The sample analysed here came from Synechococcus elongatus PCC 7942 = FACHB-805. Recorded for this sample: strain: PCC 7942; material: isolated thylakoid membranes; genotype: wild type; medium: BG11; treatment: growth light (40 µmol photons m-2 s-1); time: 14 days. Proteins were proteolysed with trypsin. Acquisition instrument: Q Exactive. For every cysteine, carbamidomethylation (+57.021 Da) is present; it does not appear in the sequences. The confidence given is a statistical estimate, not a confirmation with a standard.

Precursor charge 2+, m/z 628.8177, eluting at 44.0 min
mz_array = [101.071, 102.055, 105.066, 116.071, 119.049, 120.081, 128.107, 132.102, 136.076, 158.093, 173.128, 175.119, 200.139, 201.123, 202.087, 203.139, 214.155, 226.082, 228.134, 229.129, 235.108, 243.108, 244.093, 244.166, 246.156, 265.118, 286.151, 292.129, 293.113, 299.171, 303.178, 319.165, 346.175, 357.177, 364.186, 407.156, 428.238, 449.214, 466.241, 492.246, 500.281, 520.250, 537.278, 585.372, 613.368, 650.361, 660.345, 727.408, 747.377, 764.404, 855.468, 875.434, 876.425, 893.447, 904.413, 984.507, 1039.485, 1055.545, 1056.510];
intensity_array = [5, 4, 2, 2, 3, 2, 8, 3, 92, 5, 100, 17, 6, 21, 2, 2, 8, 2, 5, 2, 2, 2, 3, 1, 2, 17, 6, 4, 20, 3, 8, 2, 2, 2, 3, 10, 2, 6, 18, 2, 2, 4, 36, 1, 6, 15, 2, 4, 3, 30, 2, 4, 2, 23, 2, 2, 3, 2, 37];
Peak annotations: [(102.055, "immonium E"), (136.076, "immonium Y"), (158.093, "y1-NH3"), (173.128, "a2"), (175.119, "y1"), (200.139, "int(NI-CO)"), (201.123, "b2"), (226.082, "int(EN-H2O)"), (228.134, "int(NI)"), (229.129, "y2-NH3"), (235.108, "int(AY)"), (244.093, "int(EN)"), (246.156, "y2"), (265.118, "int(YE-CO)"), (286.151, "y3-NH3"), (292.129, "int(AYG)"), (293.113, "int(YE)"), (299.171, "int(NIA)"), (303.178, "y3"), (346.175, "b3-H2O"), (357.177, "int(ENI)"), (364.186, "b3"), (407.156, "int(YEN)"), (449.214, "y4-NH3"), (466.241, "y4"), (520.250, "y5-NH3"), (537.278, "y5"), (650.361, "y6"), (747.377, "y7-NH3"), (764.404, "y7"), (875.434, "y8-H2O"), (876.425, "y8-NH3"), (893.447, "y8"), (1039.485, "y9-NH3"), (1056.510, "y9")]
Possible identities:
  SIYENIAYGAR 99%
PTMs: none
Elemental formula: C56H85N15O18
Mass error: +0.9 ppm
Measured neutral mass: 1255.621 Da
Residues whose order the peaks leave open: S1-I2